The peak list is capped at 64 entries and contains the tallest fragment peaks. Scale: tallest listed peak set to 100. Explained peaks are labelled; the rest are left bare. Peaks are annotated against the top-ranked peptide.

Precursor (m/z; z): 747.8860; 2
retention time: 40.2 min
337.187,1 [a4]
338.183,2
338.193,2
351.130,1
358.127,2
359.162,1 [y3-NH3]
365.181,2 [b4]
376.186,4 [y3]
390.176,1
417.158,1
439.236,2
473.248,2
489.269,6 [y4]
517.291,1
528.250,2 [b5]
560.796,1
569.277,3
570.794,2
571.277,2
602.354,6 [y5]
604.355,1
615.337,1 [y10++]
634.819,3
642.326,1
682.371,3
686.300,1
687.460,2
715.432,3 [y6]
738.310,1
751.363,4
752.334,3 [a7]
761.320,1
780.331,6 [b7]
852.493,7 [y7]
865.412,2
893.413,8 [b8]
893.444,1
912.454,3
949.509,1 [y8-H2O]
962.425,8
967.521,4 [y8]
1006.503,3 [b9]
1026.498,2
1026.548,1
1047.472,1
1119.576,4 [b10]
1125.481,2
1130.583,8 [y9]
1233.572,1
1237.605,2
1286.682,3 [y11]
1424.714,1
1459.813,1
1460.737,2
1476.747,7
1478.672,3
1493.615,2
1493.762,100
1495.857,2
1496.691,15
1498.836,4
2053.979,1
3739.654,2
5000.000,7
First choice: (pyro)-QPGVYDHIILNDK
Confidence: toss-up, 50%
Runners-up: (pyro)-QPGVYDHIIINDK - toss-up, 50%
These differ only by I and L, which have the same mass.
Measured neutral mass: 1493.757 Da

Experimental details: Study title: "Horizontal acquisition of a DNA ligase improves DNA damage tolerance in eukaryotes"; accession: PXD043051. Sample organism: Adineta vaga. Sample conditions: material: whole animal soluble protein extract. Protease used: trypsin. MS/MS acquired on timsTOF Pro.